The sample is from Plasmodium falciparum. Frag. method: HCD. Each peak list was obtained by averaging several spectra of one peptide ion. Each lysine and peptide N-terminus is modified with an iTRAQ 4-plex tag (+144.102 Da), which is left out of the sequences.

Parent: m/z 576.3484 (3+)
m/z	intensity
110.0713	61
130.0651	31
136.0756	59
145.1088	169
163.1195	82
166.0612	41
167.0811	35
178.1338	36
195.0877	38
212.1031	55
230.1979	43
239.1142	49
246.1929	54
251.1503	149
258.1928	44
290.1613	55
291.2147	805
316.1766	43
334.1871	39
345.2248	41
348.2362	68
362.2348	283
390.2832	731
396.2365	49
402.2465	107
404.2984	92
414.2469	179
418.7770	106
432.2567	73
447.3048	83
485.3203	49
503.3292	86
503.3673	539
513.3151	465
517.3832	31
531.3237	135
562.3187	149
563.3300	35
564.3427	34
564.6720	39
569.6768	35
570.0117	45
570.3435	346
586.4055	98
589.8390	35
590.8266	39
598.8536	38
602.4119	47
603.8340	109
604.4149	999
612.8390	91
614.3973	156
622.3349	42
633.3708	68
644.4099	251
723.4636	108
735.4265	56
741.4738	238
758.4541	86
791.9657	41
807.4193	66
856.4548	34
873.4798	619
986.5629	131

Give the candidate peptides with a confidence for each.
LSSVLNDIHTIVK
Assignment confidence: near certain, 99%

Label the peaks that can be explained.
110.0713 -> H immonium, 145.1088 -> whole tag, 230.1979 -> a1+, 239.1142 -> int. HT, 251.1503 -> int. IH, 258.1928 -> b1+, 291.2147 -> y1+, 345.2248 -> b2+, 362.2348 -> y5-H2O++, 390.2832 -> y2+, 414.2469 -> b3-H2O+, 418.7770 -> y6-H2O++, 432.2567 -> b3+, 503.3292 -> a4+, 503.3673 -> y3+, 513.3151 -> b4-H2O+, 531.3237 -> b4+, 562.3187 -> b9++, 570.3435 -> precursor-H2O+++, 586.4055 -> y4-H2O+, 598.8536 -> y9++, 603.8340 -> b10-H2O++, 604.4149 -> y4+, 612.8390 -> b10++, 644.4099 -> b5+, 723.4636 -> y5-H2O+, 735.4265 -> y12++, 741.4738 -> y5+, 758.4541 -> b6+, 856.4548 -> b7-NH3+, 873.4798 -> b7+, 986.5629 -> b8+

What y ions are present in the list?
y1, y2, y3, y4, y5, y9 and y12.

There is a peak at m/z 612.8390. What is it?
The m/z 612.8390 peak is b10++, meaning the first 10 residues (LSSVLNDIHT), charge 2+.

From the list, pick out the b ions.
b1, b2, b3, b4, b5, b6, b7, b8, b9 and b10.